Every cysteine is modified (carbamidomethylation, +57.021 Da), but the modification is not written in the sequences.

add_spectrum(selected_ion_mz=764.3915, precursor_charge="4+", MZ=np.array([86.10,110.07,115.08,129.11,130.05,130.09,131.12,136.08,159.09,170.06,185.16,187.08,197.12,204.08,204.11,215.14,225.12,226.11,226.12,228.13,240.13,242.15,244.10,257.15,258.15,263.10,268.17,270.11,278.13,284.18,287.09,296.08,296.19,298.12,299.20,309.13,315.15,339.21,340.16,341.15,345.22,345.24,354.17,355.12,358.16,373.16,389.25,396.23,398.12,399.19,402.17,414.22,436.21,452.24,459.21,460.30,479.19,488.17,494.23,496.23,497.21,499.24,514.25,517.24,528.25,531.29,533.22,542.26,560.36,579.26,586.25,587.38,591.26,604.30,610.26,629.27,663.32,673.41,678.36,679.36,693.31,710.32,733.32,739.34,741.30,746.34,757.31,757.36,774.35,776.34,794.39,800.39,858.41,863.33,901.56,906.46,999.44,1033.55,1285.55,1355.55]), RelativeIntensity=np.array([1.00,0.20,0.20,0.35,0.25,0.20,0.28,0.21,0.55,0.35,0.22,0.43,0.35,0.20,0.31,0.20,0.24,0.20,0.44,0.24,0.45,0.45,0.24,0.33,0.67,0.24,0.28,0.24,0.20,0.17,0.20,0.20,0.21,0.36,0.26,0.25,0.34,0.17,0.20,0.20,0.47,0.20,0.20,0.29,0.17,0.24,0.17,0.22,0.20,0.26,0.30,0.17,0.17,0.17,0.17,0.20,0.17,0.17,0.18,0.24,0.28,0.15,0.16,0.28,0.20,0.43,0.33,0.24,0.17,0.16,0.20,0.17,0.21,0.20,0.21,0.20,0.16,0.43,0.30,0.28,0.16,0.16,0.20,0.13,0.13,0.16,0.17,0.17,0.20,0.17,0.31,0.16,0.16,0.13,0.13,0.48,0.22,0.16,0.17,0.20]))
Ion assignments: 673.41 is y6, 242.15 is b2, 528.25 is b5, 774.35 is b7, 999.44 is b9, 130.09 is y1-NH3, 258.15 is y2-NH3, 800.39 is y14-NH3²⁺, 225.12 is b2-NH3, 757.31 is b7-NH3, 86.10 is imm L/I
Sequences that fit: {"LQDGNVM[Oxidation]PQLGLGVWQASNEEVITAIQK": "60%"}
Neutral mass: 3053.537 Da

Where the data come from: Organism of origin: Escherichia coli. Experimental condition: extract: phosphopeptide enrichment. Peptides were produced with trypsin as the protease. Mass spectrometer: TripleTOF 5600.